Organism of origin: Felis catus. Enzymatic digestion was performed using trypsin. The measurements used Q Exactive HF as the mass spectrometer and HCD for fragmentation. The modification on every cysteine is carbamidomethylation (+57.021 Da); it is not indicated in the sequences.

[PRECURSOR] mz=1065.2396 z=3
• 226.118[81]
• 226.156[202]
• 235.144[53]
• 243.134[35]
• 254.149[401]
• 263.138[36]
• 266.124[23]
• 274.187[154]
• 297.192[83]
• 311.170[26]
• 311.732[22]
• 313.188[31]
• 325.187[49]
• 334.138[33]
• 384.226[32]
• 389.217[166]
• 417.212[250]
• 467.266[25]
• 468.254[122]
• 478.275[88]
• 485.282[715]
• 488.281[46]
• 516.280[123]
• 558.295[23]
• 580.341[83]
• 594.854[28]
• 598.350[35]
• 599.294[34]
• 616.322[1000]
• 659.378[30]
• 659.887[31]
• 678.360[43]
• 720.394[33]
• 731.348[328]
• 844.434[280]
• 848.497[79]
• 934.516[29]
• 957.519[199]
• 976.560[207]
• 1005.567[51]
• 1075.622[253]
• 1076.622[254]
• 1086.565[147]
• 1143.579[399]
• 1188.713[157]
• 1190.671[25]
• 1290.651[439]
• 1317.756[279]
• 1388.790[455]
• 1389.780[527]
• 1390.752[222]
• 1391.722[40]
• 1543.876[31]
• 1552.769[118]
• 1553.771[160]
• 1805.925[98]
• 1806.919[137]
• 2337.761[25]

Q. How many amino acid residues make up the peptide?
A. 30 residues.

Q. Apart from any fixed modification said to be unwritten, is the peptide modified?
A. No, there is none to report.

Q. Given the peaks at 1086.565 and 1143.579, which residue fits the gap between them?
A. That is a gap of 57.014, so it matches glycine (G) (residue mass 57.021).

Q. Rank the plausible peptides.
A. GAALATLIHQVLEAPGVYVFGELLDMPNVR (99%)

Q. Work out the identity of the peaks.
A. 274.187 y_2 +VR, 485.282 y_4 +PN, 616.322 y_5 +M, 731.348 y_6 +D, 844.434 y_7 +L, 957.519 y_8 +L, 1086.565 y_9 +E, 1143.579 y_10 +G, 1290.651 y_11 +F, 1552.769 y_13 +YV, 1805.925 y_16 +PGV, 313.188 b_4, 384.226 b_5 +A, 598.350 b_7 +TL, 848.497 b_9 +IH, 976.560 b_10 +Q, 1075.622 b_11 +V, 1188.713 b_12 +L, 594.854 b_12^2, 1317.756 b_13 +E, 659.378 b_13^2, 1388.790 b_14 +A, 468.254 y_4-NH3, 599.294 y_5-NH3, 467.266 b_6-H2O, 580.341 b_7-H2O, 226.118 internal APG, 235.144 internal VY-CO, 243.134 internal LE, 254.149 internal PGV, 263.138 internal VY, 266.124 internal HQ, 311.170 internal PNV, 325.187 internal APGV, 334.138 internal FGE, 417.212 internal PGVY, 478.275 internal IHQV, 516.280 internal PGVYV, 1076.622 b_11+i, 1553.771 y_13+i, 1806.919 y_16+i

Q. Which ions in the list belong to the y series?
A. y2, y4, y5, y6, y7, y8, y9, y10, y11, y13 and y16.

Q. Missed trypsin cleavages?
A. It has none.

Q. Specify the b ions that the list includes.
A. b4, b5, b7, b9, b10, b11, b12, b13 and b14.

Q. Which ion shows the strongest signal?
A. m/z 616.322, ion y_5, the last 5 residues (MPNVR), charge 1+.